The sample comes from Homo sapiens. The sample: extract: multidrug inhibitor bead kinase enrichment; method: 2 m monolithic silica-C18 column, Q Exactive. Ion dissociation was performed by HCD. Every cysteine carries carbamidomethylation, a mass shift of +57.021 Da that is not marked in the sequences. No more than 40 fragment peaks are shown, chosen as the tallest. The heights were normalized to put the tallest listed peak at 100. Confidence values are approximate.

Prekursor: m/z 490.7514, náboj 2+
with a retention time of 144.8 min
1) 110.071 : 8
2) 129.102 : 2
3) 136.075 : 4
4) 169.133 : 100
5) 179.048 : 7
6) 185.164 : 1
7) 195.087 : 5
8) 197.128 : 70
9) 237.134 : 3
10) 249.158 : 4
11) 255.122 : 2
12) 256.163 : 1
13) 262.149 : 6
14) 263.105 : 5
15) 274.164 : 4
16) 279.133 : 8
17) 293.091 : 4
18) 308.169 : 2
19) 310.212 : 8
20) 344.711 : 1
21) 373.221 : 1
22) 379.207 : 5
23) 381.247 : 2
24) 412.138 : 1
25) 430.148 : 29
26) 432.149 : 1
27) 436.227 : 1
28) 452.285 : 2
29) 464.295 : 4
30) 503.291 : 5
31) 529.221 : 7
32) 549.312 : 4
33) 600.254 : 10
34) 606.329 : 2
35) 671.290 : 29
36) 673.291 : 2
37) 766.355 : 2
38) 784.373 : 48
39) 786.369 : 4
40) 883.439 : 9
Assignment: PVIAAVHGGC
Confidence: 0.99
Molecular formula: C42H69N13O12S | Precursor error: -2.7 ppm | Share of listed intensity explained: 85% | Precursor neutral mass: 979.488 Da | Residues whose order the peaks leave open: none
Annotated peaks: a2 = 169.133 | b2 = 197.128 | y8 = 784.373 | y4 = 430.148 | y7 = 671.290 | y6 = 600.254 | y9 = 883.439 | b3 = 310.212 | H immonium = 110.071 | y5 = 529.221 | y1 = 179.048 | HG internal = 195.087 | AAVH internal = 379.207 | y3 = 293.091 | VH internal = 237.134 | AVH internal = 308.169 | b4 = 381.247 | b5 = 452.285 | y4-H2O = 412.138 | b7++ = 344.711 | IAA internal = 256.163 | b8++ = 373.221